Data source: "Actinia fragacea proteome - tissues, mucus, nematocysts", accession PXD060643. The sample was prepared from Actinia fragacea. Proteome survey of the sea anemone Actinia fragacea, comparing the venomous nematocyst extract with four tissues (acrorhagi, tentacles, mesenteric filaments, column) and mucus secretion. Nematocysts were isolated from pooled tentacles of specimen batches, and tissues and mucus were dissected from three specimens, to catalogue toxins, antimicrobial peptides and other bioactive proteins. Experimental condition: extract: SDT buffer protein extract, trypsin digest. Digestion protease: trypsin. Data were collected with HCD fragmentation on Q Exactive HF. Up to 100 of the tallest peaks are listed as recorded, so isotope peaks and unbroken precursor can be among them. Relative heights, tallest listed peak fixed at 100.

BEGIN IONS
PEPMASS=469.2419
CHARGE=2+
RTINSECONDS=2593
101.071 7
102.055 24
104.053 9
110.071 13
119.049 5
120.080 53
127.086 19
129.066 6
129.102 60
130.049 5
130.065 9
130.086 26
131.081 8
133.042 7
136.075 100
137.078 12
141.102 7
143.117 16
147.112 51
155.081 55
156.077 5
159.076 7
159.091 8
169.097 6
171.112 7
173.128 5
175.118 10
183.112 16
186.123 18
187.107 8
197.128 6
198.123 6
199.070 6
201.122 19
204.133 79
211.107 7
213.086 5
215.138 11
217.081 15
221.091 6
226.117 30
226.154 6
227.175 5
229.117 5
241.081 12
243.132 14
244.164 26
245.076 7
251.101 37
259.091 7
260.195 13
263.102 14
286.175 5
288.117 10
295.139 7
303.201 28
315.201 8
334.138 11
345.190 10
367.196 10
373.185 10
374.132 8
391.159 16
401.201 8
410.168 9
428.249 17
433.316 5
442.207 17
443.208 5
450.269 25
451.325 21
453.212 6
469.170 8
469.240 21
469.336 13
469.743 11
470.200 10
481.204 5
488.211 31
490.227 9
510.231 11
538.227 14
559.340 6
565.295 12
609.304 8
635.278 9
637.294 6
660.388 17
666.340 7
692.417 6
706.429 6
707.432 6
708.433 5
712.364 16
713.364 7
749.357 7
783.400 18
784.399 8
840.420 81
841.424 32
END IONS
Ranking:
  PGAFDFVGK [99%]
PTMs: none | Molecular formula: C45H64N10O12 | Calculated monoisotopic mass: 936.4705 Da | Error: -1.4 ppm | Bond coverage: 8 of 8 | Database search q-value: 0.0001 | Order not shown by the fragments: none
Peak identities: 840.420 y8, 204.133 y2, 129.102 y1-H2O, 155.081 b2, 120.080 immonium F, 147.112 y1, 841.424 y8 isotope, 488.211 b5, 226.117 b3, 303.201 y3, 130.086 y1-NH3, 450.269 y4, 469.240 prec++, 127.086 a2, 783.400 y7, 186.123 y2-H2O, 712.364 y6, 391.159 int(GAFD), 565.295 y5, 469.743 prec++ isotope, 334.138 int(AFD), 345.190 a4, 373.185 b4, 410.168 int(FDF), 635.278 b6, 187.107 y2-NH3, 784.399 y7 isotope, 713.364 y6 isotope, 198.123 a3, 481.204 int(AFDF), 286.175 y3-NH3